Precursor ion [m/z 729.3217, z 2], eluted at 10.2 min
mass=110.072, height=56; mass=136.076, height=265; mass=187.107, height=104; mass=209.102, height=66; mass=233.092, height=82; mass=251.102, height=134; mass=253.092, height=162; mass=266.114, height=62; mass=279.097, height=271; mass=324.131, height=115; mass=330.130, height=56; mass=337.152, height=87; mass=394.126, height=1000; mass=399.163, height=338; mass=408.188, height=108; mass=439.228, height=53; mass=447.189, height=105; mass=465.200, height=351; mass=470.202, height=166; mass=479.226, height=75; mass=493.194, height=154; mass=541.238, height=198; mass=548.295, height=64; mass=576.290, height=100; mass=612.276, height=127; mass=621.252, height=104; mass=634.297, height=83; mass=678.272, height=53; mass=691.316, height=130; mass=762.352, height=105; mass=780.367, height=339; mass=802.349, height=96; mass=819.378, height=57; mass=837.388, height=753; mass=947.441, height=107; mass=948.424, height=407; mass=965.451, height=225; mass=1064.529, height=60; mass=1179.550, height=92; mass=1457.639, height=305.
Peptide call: YDDVQGPAAAAHDAG [0.99]
Molecular formula: C61H88N18O24 | Mass error: +4.8 ppm | Matched intensity: 84% | Bond coverage: 9 of 14 | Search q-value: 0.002 | Organism: Homo sapiens | Order not shown by the fragments: Y1-D2, P7-A8, H12-G15
Peak assignments:
mass=110.072, height=56 (imm(H)); mass=136.076, height=265 (imm(Y)); mass=187.107, height=104 (?); mass=209.102, height=66 (int AH); mass=233.092, height=82 (?); mass=251.102, height=134 (a_2); mass=253.092, height=162 (int HD); mass=266.114, height=62 (?); mass=279.097, height=271 (b_2); mass=324.131, height=115 (int AHD); mass=330.130, height=56 (int DDV); mass=337.152, height=87 (?); mass=394.126, height=1000 (b_3); mass=399.163, height=338 (y_4); mass=408.188, height=108 (?); mass=439.228, height=53 (?); mass=447.189, height=105 (?); mass=465.200, height=351 (a_4); mass=470.202, height=166 (y_5); mass=479.226, height=75 (?); mass=493.194, height=154 (b_4); mass=541.238, height=198 (y_6); mass=548.295, height=64 (?); mass=576.290, height=100 (?); mass=612.276, height=127 (y_7); mass=621.252, height=104 (b_5); mass=634.297, height=83 (?); mass=678.272, height=53 (b_6); mass=691.316, height=130 (?); mass=762.352, height=105 (y_9-H2O); mass=780.367, height=339 (y_9); mass=802.349, height=96 (?); mass=819.378, height=57 (y_10-H2O); mass=837.388, height=753 (y_10); mass=947.441, height=107 (y_11-H2O); mass=948.424, height=407 (y_11-NH3); mass=965.451, height=225 (y_11); mass=1064.529, height=60 (y_12); mass=1179.550, height=92 (y_13); mass=1457.639, height=305 (p).

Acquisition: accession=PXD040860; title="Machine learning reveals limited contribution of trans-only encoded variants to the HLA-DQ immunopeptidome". The origin of the sample is Homo sapiens. Experimental condition: run type: fraction series; strain: IHW09090; material: HLA-homozygous B lymphoblastoid cells; medium: RPMI with 15% fetal bovine serum and sodium pyruvate; extract: HLA-DQ-bound peptides (SPVL3 antibody affinity eluate); fraction: RP-HPLC fraction 16. These are peptides measured without any protease digest. Acquisition instrument: TripleTOF 5600.